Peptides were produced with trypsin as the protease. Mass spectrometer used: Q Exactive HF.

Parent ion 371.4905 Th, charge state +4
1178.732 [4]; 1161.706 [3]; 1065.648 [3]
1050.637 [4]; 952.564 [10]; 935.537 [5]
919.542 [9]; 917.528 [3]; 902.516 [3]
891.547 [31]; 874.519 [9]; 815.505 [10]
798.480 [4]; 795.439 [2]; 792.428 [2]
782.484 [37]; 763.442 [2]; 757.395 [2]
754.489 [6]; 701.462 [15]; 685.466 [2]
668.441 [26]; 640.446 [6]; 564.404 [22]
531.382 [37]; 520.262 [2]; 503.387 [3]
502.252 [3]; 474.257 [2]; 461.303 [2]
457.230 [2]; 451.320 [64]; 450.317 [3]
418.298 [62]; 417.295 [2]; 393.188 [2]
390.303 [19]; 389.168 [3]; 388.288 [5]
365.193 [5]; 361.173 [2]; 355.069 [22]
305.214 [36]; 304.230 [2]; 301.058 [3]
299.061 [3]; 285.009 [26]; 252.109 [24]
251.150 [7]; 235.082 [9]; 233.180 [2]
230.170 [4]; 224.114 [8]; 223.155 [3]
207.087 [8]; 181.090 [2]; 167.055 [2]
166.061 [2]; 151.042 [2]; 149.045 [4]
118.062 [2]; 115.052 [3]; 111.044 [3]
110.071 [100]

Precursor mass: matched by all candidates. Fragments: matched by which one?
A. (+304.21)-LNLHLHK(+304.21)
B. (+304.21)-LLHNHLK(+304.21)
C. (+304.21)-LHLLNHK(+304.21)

Option: B; peptide: (+304.21)-LLHNHLK(+304.21).

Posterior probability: 99%
Explained peaks:
110.071 → H immonium
223.155 → internal-LH-CO
224.114 → internal-HN-CO
251.150 → internal-LH
252.109 → internal-HN
305.214 → whole tag
365.193 → internal-LHN
389.168 → internal-HNH
390.303 → a1
418.298 → b1
451.320 → y1
502.252 → internal-LHNH
503.387 → a2
531.382 → b2
564.404 → y2
640.446 → a3
668.441 → b3
701.462 → y3
754.489 → a4
782.484 → b4
798.480 → y4-NH3
815.505 → y4
891.547 → a5
902.516 → b5-NH3
919.542 → b5
935.537 → y5-NH3
952.564 → y5
1065.648 → y6